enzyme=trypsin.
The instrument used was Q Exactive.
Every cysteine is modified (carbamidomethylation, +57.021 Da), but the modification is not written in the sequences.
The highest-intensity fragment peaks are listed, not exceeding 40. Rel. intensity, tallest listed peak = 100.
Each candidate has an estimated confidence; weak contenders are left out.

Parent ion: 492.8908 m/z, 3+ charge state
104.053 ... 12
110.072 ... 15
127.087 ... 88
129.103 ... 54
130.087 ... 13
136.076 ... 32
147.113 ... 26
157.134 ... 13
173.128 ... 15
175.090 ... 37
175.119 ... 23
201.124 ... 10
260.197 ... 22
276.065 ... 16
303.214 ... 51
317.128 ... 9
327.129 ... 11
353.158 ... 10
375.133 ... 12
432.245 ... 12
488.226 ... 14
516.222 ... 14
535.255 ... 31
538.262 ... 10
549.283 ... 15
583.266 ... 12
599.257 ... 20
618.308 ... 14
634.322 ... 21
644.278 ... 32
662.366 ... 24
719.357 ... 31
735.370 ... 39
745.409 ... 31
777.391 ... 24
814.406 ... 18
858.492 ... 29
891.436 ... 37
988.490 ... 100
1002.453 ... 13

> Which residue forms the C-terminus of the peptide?
Arginine (R)

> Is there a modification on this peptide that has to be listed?
No reportable modification.

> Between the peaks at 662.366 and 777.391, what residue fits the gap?
Gap of 115.025 observed, consistent with residue mass 115.027 for aspartate (D).

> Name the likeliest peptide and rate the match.
#1 AMGDNPNDLMDKR (0.99)

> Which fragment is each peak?
* 988.490 = y_8
* 303.214 = y_2
* 175.090 = a_2
* 891.436 = y_7
* 662.366 = y_5
* 777.391 = y_6
* 175.119 = y_1
* 549.283 = y_4
* 375.133 = b_4
* 104.053 = immonium M
* 327.129 = internal DNP